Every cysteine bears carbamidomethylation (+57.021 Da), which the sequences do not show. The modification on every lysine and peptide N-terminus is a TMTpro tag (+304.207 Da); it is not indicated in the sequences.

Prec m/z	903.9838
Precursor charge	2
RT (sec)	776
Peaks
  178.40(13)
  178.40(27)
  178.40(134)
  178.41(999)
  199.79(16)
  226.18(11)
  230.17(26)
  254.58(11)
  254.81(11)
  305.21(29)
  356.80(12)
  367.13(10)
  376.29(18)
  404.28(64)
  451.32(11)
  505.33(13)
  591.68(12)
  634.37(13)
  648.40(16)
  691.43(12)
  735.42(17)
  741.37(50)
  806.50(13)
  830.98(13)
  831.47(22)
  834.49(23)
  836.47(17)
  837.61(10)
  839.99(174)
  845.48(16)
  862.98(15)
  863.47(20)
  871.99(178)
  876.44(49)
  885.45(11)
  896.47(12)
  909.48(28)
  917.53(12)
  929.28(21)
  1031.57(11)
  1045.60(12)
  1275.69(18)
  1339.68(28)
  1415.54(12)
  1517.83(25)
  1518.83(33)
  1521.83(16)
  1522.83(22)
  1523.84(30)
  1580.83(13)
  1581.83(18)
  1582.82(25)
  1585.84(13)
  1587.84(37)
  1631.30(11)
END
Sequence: VTETVM[Oxidation]NGGM[Oxidation]K, probability 0.90
Modifications: oxidation on M6 and oxidation on M10; Molecular formula: C63[13C]14H133N15[15N]4O25S2; Calculated monoisotopic mass: 1805.9513 Da; Precursor mass error: +1.0 ppm; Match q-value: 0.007; Protein: Serine/threonine-protein phosphatase 6 regulatory subunit 3 (PPP6R3, Q5H9R7); Residues: 789-799; Species: Homo sapiens; Residues the ladder does not order: M6-M10
Fragment matches:
  451.32 y1
  404.28 b1
  505.33 b2
  634.37 b3
  735.42 b4
  834.49 b5
  648.40 y4-CH4SO
  909.48 y6-CH4SO
  1339.68 y10-CH4SO
  917.53 b6-CH4SO
  1031.57 b7-CH4SO
  376.29 a1
  806.50 a5
  871.99 p-CH4SO^2
  305.21 intact tag

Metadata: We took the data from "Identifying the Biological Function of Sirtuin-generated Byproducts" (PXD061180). Sample origin: Homo sapiens. Sample details: strain: HCT116; material: cell lysate; extract: soluble fraction after 48-58 °C heat gradient; multiplexed treatments: water control, O-acetyl-ADP-ribose, ADP-ribose, nicotinamide, NAD, AMP (1 mM each). Peptides were generated by digestion with trypsin. Data were collected with HCD fragmentation on Orbitrap Fusion Lumos.